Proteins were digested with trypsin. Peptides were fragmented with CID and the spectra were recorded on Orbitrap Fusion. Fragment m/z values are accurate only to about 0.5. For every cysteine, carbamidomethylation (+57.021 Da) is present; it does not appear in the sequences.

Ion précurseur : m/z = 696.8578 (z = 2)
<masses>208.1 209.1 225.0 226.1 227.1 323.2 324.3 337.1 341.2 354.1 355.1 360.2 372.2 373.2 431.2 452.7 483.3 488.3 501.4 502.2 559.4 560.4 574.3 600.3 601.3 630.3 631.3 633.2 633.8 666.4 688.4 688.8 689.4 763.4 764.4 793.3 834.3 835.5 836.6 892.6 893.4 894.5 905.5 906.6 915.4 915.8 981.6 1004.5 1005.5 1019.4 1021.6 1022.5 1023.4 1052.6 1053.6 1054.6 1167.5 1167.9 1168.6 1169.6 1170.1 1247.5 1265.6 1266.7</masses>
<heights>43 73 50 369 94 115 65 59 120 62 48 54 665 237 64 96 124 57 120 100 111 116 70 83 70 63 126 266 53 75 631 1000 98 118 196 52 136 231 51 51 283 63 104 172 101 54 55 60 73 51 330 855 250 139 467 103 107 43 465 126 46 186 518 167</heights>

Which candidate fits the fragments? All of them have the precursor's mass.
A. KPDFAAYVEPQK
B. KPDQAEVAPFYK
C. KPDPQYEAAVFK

KPDFAAYVEPQK (A).

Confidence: high
Annotation: 208.1 is b2-H2O | 209.1 is b2-NH3 | 226.1 is b2 | 323.2 is b3-H2O | 341.2 is b3 | 372.2 is y3 | 373.2 is y3 isotope | 483.3 is y4-H2O | 488.3 is b4 | 501.4 is y4 | 559.4 is b5 | 600.3 is y5 | 630.3 is b6 | 688.8 is prec-NH3++ | 763.4 is y6 | 793.3 is b7 | 834.3 is y7 | 892.6 is b8 | 905.5 is y8 | 1004.5 is b9-NH3 | 1021.6 is b9 | 1052.6 is y9 | 1167.5 is y10 | 1247.5 is y11-NH3